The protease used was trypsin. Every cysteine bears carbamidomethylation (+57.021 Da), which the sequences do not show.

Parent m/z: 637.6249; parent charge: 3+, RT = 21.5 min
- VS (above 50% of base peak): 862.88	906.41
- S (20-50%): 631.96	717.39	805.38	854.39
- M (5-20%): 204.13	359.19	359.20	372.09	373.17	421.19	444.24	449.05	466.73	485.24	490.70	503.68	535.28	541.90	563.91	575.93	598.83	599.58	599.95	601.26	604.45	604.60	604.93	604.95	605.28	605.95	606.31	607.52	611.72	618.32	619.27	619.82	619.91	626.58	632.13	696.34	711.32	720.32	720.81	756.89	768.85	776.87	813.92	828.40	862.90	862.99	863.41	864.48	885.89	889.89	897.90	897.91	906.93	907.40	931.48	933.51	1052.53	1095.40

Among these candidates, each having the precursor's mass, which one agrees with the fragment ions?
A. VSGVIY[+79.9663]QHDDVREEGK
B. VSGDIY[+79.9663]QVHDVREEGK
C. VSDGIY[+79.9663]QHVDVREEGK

Answer C: VSDGIY[+79.9663]QHVDVREEGK. Per candidate, the matched b and y ions number 7 for A, 10 for B and 12 for C.

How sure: 99%
Fragment assignments: 204.13 [y2]; 359.20 [y6++]; 372.09 [internal Y[+79.9663]Q]; 490.70 [b8++]; 604.60 [y15+++]; 604.93 [y15+++ 13C]; 618.32 [y5]; 631.96 [prec-NH3+++]; 711.32 [y11-H2O++]; 717.39 [y6]; 720.32 [y11++]; 776.87 [y12++]; 805.38 [y13++]; 854.39 [b14++]; 862.88 [y14++]; 897.90 [y15-NH3++]; 906.41 [y15++]; 931.48 [y8]